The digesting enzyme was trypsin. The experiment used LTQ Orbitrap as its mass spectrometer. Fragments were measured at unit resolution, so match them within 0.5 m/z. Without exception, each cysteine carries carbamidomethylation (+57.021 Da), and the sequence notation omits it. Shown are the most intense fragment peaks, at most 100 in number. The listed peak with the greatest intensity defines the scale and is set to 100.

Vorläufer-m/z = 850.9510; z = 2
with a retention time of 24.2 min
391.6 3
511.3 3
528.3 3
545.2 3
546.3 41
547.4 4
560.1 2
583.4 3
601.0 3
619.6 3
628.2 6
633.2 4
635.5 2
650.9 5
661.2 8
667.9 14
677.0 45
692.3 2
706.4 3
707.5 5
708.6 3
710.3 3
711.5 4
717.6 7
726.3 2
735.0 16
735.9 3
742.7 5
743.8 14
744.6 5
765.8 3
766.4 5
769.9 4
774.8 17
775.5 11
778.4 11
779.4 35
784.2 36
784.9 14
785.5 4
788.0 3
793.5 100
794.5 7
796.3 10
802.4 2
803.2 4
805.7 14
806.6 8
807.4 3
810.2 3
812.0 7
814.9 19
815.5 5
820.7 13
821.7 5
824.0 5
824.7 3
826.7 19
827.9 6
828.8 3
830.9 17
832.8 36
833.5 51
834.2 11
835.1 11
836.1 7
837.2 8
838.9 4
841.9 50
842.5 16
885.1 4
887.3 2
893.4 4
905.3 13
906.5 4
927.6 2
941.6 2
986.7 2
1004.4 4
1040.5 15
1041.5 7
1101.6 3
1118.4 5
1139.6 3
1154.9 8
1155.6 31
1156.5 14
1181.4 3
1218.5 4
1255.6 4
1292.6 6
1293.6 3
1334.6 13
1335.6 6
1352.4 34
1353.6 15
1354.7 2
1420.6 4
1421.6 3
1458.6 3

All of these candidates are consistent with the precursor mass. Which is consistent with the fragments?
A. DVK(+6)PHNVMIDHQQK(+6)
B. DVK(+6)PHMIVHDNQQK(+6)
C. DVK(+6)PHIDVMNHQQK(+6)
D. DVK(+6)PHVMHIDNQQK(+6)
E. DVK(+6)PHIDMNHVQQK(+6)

Answer: A
b and y ions matched to peaks: 20 for A, 14 for B, 15 for C, 12 for D and 13 for E.

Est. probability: 0.99
Peak annotations: 546.3 [y4] | 661.2 [y5] | 905.3 [y7] | 1004.4 [y8] | 1118.4 [y9] | 1255.6 [y10] | 1352.4 [y11] | 677.0 [y11 2+] | 743.8 [y12 2+] | 793.5 [y13 2+] | 583.4 [b5] | 796.3 [b7] | 927.6 [b8] | 1040.5 [b9] | 1155.6 [b10] | 1292.6 [b11] | 1420.6 [b12] | 528.3 [y4-H2O] | 1334.6 [y11-H2O] | 667.9 [y11-H2O 2+] | 735.0 [y12-H2O 2+] | 778.4 [b7-H2O] | 779.4 [b7-NH3] | 841.9 [precursor-H2O 2+] | 547.4 [y4 isotope] | 1041.5 [b9 isotope] | 1156.5 [b10 isotope] | 1293.6 [b11 isotope] | 1421.6 [b12 isotope]